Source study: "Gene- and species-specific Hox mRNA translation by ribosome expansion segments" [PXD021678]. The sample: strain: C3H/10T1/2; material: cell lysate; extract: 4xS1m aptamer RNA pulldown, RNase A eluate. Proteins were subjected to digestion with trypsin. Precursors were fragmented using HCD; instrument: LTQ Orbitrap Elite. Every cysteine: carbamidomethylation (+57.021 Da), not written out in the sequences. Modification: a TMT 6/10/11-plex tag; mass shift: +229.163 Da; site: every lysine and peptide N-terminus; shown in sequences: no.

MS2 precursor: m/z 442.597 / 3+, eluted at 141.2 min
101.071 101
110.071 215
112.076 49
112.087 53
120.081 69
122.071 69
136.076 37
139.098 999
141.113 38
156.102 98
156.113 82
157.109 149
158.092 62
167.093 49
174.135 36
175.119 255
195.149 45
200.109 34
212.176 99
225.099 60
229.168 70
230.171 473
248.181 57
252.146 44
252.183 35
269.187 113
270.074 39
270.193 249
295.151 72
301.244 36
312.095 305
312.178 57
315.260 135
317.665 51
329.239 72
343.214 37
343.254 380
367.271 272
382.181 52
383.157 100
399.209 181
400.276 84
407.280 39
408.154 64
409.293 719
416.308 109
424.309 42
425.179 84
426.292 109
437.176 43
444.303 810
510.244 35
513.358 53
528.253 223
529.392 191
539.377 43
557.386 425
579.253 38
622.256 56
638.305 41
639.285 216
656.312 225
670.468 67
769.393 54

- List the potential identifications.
  1. LTLLQESHR - very high

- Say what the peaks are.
  175.119 [y1]; 312.178 [y2]; 399.209 [y3]; 200.109 [y3++]; 528.253 [y4]; 656.312 [y5]; 769.393 [y6]; 343.254 [b1]; 444.303 [b2]; 557.386 [b3]; 670.468 [b4]; 157.109 [y1-H2O]; 158.092 [y1-NH3]; 295.151 [y2-NH3]; 382.181 [y3-NH3]; 510.244 [y4-H2O]; 638.305 [y5-H2O]; 639.285 [y5-NH3]; 426.292 [b2-H2O]; 539.377 [b3-H2O]; 315.260 [a1]; 416.308 [a2]; 529.392 [a3]; 225.099 [SH internal]; 101.071 [imm. Q]; 110.071 [imm. H]; 112.087 [imm. R-NH3]; 230.171 [intact tag]

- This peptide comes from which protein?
  Intron Large complex component GCFC2 (Gcfc2, Q8BKT3), residues 268 to 276.

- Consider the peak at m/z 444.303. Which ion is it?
  That peak, m/z 444.303, is b2: the first 2 residues (LT), charge 1+.

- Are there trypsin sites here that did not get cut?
  Zero.